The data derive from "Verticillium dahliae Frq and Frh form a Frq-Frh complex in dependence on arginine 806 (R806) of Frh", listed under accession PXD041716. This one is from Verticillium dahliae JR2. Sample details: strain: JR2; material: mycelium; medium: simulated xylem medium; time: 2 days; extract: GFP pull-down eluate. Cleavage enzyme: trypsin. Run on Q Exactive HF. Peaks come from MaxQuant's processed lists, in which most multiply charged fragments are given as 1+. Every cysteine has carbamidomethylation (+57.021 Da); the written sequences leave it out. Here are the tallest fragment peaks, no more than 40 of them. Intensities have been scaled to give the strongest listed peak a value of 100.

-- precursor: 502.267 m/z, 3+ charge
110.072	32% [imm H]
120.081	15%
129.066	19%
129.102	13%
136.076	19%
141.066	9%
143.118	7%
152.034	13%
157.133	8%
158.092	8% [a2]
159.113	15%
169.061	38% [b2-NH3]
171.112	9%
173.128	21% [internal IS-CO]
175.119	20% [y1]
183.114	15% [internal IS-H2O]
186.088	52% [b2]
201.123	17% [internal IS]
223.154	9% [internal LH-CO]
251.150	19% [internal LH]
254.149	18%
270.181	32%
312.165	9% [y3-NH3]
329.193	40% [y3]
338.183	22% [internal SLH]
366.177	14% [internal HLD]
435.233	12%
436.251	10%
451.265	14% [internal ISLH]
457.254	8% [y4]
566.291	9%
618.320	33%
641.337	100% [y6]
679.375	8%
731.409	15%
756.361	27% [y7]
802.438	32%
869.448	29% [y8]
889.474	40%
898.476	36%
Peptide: GQISLHLDPSQPGR
Match confidence: confident, 99%
Modified residues: none
Elemental formula: C64H105N21O21
Calculated mass: 1503.7794 Da
Matched intensity: 57%
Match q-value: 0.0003
Precursor neutral mass: 1503.779 Da
Specificity: one end was not made by the enzyme
Residues the ladder does not order: G1-Q2, I3-H6, P9-S10, P12-G13